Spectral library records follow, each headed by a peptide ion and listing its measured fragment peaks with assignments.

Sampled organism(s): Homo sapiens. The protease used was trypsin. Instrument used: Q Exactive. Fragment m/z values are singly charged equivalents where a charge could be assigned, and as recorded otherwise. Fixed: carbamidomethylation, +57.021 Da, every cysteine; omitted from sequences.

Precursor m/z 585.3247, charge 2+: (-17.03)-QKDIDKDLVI
84.045|109(a1)  84.081|290(Imm-K-NH3)  86.097|1000(Imm-L/I)  87.055|23  88.040|26(Imm-D)  96.804|24
101.071|22(Imm-Q)  102.055|111  110.071|144  116.498|14  118.256|13  120.081|177
129.102|450  130.086|63  132.080|17  132.102|291(y1)  133.043|22  136.076|323
139.086|20  141.103|13  143.118|72  147.113|74  158.093|13  159.076|17
159.092|64  159.673|17  165.102|21  169.133|19  170.059|28  171.076|11
171.112|71  173.128|19  175.087|17  175.118|89  183.112|13  183.148|19
185.165|31  187.071|17  197.128|20  200.102|14  201.123|107(int. DI-CO)  213.159|17(y2-H2O)
215.138|15  222.123|24(b2-H2O)  226.118|72  229.117|89(int. DI)  231.169|125(y2)  235.143|50
240.134|143(b2)  244.128|26(int. KD)  244.165|122  246.129|15  284.199|14  294.181|15
312.181|17  314.155|16  326.169|18  337.152|17(b3-H2O)  341.146|13  343.195|19(y6-NH3(2+))
355.160|122(b3)  389.142|23  413.699|69(b7(2+))  416.205|14  440.249|76(a4)  440.723|73
450.226|13  461.231|21(b8-H2O(2+))  463.235|26  468.245|72(b4)  470.242|99(b8(2+))  472.239|26(int. KDID)
497.267|93  571.310|27  583.270|99(b5)  587.269|14  637.324|15  650.354|21
700.348|16  711.365|62(b6)  798.379|18  808.376|75(b7-H2O)  826.390|83(b7)  880.435|17
911.474|183(a8)  925.462|26  939.472|184(b8)  999.499|17  1010.550|316(a9)  1025.221|16
1038.539|73(b9)  1070.631|15
Estimated confidence: 0.99